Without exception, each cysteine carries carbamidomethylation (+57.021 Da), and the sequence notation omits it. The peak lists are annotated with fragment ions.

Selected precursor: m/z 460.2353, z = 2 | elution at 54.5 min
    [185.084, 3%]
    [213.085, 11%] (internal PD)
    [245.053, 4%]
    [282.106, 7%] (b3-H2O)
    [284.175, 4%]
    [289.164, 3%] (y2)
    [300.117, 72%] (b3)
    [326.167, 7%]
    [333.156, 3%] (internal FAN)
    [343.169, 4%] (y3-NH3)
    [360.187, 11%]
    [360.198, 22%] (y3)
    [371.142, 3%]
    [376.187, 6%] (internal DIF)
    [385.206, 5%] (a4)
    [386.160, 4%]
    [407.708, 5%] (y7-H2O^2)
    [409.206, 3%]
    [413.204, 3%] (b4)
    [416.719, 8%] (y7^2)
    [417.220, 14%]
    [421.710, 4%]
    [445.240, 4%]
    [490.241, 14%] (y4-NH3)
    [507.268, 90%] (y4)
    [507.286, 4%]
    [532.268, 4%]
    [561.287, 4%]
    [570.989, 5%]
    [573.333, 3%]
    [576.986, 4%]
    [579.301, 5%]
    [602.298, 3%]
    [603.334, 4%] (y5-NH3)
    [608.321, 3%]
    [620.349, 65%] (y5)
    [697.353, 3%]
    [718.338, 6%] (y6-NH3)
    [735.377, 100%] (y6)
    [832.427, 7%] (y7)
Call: SPDIFANR [99%]
Elemental formula: C40H62N12O13
Monoisotopic mass: 918.4559 Da
Mass error: +0.1 ppm
Explained intensity: 82%
Bonds covered: 6 of 7
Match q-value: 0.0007
Precursor neutral mass: 918.456 Da

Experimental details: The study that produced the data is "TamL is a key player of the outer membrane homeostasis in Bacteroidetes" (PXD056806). The specimen is from Flavobacterium johnsoniae. Sample conditions: medium: CYE medium. Digested with trypsin. Instrument | timsTOF Pro.